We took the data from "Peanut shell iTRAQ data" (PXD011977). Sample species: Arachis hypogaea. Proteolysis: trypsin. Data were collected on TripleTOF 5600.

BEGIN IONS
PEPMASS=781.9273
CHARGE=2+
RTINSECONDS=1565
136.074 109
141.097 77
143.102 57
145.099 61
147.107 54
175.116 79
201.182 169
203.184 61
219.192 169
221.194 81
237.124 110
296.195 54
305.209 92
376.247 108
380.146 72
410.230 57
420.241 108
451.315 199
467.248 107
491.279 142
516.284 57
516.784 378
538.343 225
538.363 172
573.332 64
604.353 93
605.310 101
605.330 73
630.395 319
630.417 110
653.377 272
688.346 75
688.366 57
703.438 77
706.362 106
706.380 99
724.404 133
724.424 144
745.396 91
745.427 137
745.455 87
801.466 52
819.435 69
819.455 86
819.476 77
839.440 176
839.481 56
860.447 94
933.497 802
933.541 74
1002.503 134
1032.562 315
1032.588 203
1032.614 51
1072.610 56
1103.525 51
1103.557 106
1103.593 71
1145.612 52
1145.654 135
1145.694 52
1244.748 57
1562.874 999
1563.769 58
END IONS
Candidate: (+304.21)-ADLVN(+0.98)N(+0.98)LGTIAR
Reliability: high, 99%
Lower-ranked matches: -
PTMs: an iTRAQ 8-plex tag on the N-terminus, deamidation on N5 and deamidation on N6 | Monoisotopic mass: 1561.8618 Da | Mass error: -13.9 ppm | Bond coverage: 8 of 11 | Neutral mass: 1561.840 Da | Order taken from the database: L7-G8, T9-A11
Peak annotations: y1 at 175.116, y6 at 630.395, y7 at 745.427, y8 at 860.447, y10 at 1072.610, b1 at 376.247, b2 at 491.279, b3 at 604.353, b4 at 703.438, b6 at 933.497, b8 at 1103.593, p at 1562.874